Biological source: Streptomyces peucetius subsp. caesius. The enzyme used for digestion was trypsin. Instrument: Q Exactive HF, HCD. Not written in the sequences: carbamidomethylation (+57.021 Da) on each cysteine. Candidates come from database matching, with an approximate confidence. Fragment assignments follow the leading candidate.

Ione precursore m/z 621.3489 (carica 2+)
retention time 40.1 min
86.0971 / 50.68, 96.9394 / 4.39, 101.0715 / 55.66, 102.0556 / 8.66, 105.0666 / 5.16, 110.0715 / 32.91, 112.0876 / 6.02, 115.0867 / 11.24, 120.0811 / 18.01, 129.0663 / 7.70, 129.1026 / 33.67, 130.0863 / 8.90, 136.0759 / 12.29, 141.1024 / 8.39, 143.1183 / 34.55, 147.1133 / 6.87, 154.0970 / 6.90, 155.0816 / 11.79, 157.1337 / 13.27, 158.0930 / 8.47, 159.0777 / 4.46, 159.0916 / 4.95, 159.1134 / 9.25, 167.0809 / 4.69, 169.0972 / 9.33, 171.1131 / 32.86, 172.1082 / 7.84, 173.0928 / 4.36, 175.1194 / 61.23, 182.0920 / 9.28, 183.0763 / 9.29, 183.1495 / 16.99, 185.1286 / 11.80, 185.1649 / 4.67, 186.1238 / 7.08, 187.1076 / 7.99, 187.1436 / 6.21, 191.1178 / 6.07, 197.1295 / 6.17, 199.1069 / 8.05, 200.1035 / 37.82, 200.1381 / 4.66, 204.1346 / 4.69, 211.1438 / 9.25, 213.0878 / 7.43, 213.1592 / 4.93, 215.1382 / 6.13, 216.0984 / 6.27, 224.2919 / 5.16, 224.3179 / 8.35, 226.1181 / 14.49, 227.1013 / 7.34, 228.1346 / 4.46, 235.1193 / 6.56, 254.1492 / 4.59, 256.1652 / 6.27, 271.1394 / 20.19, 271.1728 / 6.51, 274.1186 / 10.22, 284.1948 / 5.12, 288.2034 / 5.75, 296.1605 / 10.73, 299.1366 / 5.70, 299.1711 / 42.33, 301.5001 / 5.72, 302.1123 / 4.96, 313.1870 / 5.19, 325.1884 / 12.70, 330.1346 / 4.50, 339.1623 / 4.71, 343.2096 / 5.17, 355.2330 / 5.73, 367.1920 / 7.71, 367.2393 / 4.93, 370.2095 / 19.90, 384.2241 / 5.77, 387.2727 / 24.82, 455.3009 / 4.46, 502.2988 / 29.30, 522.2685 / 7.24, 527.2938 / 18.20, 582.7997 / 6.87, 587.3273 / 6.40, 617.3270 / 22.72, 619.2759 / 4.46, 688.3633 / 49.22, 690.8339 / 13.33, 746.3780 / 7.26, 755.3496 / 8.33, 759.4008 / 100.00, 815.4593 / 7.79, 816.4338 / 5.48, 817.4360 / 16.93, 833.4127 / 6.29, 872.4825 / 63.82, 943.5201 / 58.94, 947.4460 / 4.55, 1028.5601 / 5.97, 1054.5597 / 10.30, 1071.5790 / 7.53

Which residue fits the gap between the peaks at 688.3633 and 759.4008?
Gap: 71.0375 | Match: alanine (A) | Residue mass: 71.0371

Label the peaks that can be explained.
y1 +R = 175.1194 | y2 +L = 288.2034 | y3 +V = 387.2727 | y4 +D = 502.2988 | y5 +D = 617.3270 | y6 +A = 688.3633 | y7 +A = 759.4008 | y8 +L = 872.4825 | y9 +A = 943.5201 | y10 +Q = 1071.5790 | b2 +VA = 171.1131 | b3 +Q = 299.1711 | b4 +A = 370.2095 | y1-17 = 158.0930 | y10-17 = 1054.5597 | y10-18(2+) = 527.2938 | a2 = 143.1183 | internal AL-28 = 157.1337 | internal AQ-28 = 172.1082 | internal AL = 185.1286 | internal VL-28 = 185.1649 | internal AQ = 200.1035 | internal VL = 213.1592 | internal ALA = 256.1652 | internal AQA = 271.1394 | internal QAL = 313.1870 | internal AQAL = 384.2241 | immonium L/I = 86.0971 | immonium Q = 101.0715 | immonium R-17 = 112.0876

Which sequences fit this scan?
VAQALAADDVLR
Reliability: confident, 99%

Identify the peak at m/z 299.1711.
Assignment for m/z 299.1711: b3, i.e. the first 3 residues (VAQ), charge 1+.

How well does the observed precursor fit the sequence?
Calculation gives m/z 621.3461, hence an error of +4.6 ppm.

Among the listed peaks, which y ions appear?
y1, y2, y3, y4, y5, y6, y7, y8, y9 and y10.